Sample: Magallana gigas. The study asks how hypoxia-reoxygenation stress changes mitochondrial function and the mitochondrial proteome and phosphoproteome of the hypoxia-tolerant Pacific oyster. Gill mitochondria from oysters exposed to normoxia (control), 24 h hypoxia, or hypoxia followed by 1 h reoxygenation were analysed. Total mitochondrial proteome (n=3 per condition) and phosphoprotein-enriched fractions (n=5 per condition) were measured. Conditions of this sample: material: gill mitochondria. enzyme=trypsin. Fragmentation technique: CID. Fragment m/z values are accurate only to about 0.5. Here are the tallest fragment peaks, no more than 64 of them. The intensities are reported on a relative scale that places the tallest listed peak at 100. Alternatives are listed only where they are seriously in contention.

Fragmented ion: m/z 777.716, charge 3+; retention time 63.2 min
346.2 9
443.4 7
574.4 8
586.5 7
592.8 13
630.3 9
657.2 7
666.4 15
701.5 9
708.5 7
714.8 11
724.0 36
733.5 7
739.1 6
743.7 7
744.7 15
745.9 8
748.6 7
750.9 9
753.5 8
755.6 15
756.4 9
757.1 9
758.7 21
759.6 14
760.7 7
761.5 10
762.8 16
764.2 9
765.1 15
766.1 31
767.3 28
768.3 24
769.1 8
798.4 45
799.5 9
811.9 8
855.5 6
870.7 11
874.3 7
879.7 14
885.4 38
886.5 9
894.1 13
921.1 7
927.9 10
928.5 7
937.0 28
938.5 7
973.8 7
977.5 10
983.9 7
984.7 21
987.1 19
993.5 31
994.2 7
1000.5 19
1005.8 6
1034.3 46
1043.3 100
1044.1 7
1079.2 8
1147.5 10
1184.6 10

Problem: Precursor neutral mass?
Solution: Applying (m/z − 1.00728) × 3 yields 2330.126 Da.

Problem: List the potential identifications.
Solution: VM[Oxidation]VLDSGHVTEFDSPDNLLAR
Conf.: 99%

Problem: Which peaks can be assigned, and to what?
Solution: 701.5 (y6) | 798.4 (y7) | 885.4 (y8) | 443.4 (y8++) | 1000.5 (y9) | 1147.5 (y10) | 879.7 (y16++) | 937.0 (y17++) | 993.5 (y18++) | 1043.3 (y19++) | 346.2 (b3) | 855.5 (b8) | 1184.6 (b11) | 592.8 (b11++) | 666.4 (b12++) | 724.0 (b13++) | 987.1 (b18++) | 1079.2 (b20++) | 714.8 (b13-H2O++) | 799.5 (y7 13C) | 886.5 (y8 13C)

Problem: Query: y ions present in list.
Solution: y6, y7, y8, y9, y10, y16, y17, y18 and y19.

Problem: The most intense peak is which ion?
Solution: The ion y19++ gives the peak at m/z 1043.3; it corresponds to the last 19 residues (VLDSGHVTEFDSPDNLLAR), charge 2+.

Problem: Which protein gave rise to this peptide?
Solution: ABC-type glutathione-S-conjugate transporter (A0A8W8KKZ6), residues 1526 to 1546 (not unique: other genes encoding it, 3).

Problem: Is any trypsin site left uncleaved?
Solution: No site was missed.